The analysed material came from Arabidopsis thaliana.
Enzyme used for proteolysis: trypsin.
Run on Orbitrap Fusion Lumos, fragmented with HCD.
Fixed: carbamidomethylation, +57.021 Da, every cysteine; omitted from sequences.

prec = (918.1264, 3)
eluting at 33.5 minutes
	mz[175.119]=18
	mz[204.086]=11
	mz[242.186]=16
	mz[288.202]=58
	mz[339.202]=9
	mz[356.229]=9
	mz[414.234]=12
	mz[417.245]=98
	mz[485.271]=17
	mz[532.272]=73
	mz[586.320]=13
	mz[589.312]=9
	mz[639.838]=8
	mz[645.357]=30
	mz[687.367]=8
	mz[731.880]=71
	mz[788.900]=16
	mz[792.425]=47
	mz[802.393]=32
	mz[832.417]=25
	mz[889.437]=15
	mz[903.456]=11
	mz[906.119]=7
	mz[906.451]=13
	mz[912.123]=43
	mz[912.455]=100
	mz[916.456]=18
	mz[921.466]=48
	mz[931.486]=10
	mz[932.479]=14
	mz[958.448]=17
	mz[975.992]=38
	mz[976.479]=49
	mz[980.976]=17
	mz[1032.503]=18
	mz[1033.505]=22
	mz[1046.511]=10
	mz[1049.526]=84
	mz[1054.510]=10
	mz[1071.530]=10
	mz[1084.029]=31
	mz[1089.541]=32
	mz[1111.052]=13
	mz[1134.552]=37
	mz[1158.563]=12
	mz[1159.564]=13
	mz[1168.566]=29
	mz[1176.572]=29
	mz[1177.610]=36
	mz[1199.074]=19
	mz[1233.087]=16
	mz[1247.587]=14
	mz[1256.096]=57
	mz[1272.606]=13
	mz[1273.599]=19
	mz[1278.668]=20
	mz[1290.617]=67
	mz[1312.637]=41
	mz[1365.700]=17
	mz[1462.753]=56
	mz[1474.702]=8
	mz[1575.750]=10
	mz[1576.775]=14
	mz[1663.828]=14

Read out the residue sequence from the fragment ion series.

The neutral mass calculated from the precursor m/z 918.1264 and charge 3+ is 2751.357 Da.

Stepping through the y ions from the C-terminus, beginning from water plus a proton (19.018):
y1 175.119: +156.101 = R
y2 288.202: +113.083 = L/I
y3 417.245: +129.043 = E
y4 532.272: +115.027 = possibly D
y5 645.357: +113.085 = L/I
y6 792.425: +147.068 = F
y7 921.466: +129.041 = E
y8 1049.526: +128.060 = Q
y9 1177.610: +128.084 = K
y10 1278.668: +101.058 = T
y11 1365.700: +87.032 = S
y12 1462.753: +97.053 = P
y14 1663.828: +201.075 = possibly N + S (order not shown)
What remains between the final y ion and the whole peptide (MH+)? 1088.54 = a stretch of undetermined residues

b-ion ladder, read starting at the N-terminus, from a single proton (1.007):
b2 242.186: +241.179 = possibly K + L/I (order not shown)
b3 356.229: +114.043 = N
b4 485.271: +129.042 = E
b5 586.320: +101.049 = T
b6 687.367: +101.047 = T
b7 802.393: +115.026 = D
b 1089.541: +287.148 = possibly M + R (order not shown)
b 1176.572: +87.031 = S
b 1290.617: +114.045 = N
b 1474.702: +184.085 = possibly P + S (order not shown)
b 1575.750: +101.048 = T

That gives [241.179]NETTD[287.148]SNPSTKQEFL[115.027]ELR; these steps do not settle the rest. L stands for leucine or isoleucine, which have the same mass.

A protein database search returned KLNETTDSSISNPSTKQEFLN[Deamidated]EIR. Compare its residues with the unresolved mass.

241.179: KL, 241.179 by calculation
287.148: SSI, 287.148 by calculation
115.027: N[Deamidated], 115.027 by calculation
The peptide's calculated mass is 2751.356 Da.

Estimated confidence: 0.99
Matched peaks: precursor-NH3³⁺ (912.455), y3 (417.245), y8 (1049.526), y4 (532.272), y12²⁺ (731.880), b12 (1290.617), y2 (288.202), y22²⁺ (1256.096), y12 (1462.753), y7 (921.466), y6 (792.425), precursor-H2O³⁺ (912.123), y23²⁺ (1312.637), y17²⁺ (975.992), y20²⁺ (1134.552), y9 (1177.610), b7 (802.393), b10 (1089.541), y19²⁺ (1084.029), y5 (645.357), b21²⁺ (1168.566), b11 (1176.572), y14²⁺ (832.417), y18²⁺ (1033.505), y10 (1278.668), y21²⁺ (1199.074), b12-NH3 (1273.599), b17²⁺ (916.456), y1 (175.119), y8-NH3 (1032.503), b9-H2O (958.448), y11 (1365.700), b4 (485.271), b18²⁺ (980.976), b2 (242.186), b22²⁺ (1233.087), y13²⁺ (788.900), y14 (1663.828), y22-NH3²⁺ (1247.587), y16²⁺ (932.479), b20²⁺ (1111.052), b11-H2O isotope (1159.564), b12-H2O (1272.606), b5 (586.320), b11-H2O (1158.563), internal-PSTK (414.234), y7-H2O (903.456), b10-H2O (1071.530), b19²⁺ (1054.510), b15 (1575.750), b3-NH3 (339.202), y9²⁺ (589.312), b3 (356.229), y10²⁺ (639.838), b14 (1474.702), b6 (687.367)